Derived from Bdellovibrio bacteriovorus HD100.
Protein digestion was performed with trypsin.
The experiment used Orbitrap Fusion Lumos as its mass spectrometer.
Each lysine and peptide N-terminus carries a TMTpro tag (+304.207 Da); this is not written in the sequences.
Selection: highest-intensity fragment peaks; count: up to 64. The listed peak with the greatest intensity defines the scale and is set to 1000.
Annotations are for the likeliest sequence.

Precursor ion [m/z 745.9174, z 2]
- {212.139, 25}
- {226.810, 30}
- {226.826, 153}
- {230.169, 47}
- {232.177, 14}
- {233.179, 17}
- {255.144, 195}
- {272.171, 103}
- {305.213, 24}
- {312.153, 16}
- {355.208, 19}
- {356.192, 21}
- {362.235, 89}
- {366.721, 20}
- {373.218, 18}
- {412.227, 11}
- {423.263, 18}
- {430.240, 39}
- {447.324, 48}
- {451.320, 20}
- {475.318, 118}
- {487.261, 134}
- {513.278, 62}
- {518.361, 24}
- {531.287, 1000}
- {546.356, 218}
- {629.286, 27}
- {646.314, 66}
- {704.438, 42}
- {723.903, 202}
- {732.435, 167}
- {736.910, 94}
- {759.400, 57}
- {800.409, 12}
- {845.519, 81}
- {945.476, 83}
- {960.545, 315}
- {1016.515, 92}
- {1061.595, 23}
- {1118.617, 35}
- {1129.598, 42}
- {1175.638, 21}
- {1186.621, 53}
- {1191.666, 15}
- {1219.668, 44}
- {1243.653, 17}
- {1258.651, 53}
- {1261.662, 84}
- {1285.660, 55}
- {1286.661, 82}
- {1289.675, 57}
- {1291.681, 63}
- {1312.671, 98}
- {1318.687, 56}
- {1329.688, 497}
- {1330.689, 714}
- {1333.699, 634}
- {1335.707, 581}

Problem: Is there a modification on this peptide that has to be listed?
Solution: Modifications to report: none.

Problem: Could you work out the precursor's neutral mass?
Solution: In daltons, 1489.820, from (m/z − 1.00728) × 2.

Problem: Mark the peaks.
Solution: [(272.17, "y2"), (373.22, "y3"), (430.24, "y4"), (531.29, "y5"), (646.31, "y6"), (759.40, "y7"), (945.48, "y8"), (1016.52, "y9"), (1129.60, "y10"), (362.24, "b1"), (475.32, "b2"), (546.36, "b3"), (732.44, "b4"), (845.52, "b5"), (960.55, "b6"), (1061.60, "b7"), (1118.62, "b8"), (1219.67, "b9"), (255.14, "y2-NH3"), (355.21, "y3-H2O"), (356.19, "y3-NH3"), (412.23, "y4-H2O"), (513.28, "y5-H2O"), (629.29, "y6-NH3"), (447.32, "a2"), (518.36, "a3"), (704.44, "a4"), (1191.67, "a9"), (736.91, "precursor-H2O^2"), (305.21, "tag ion")]

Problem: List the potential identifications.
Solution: {"GLAWLDTGTPR": "99%"}

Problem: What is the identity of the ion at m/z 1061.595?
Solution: m/z 1061.595, ion b7, the first 7 residues (GLAWLDT), charge 1+.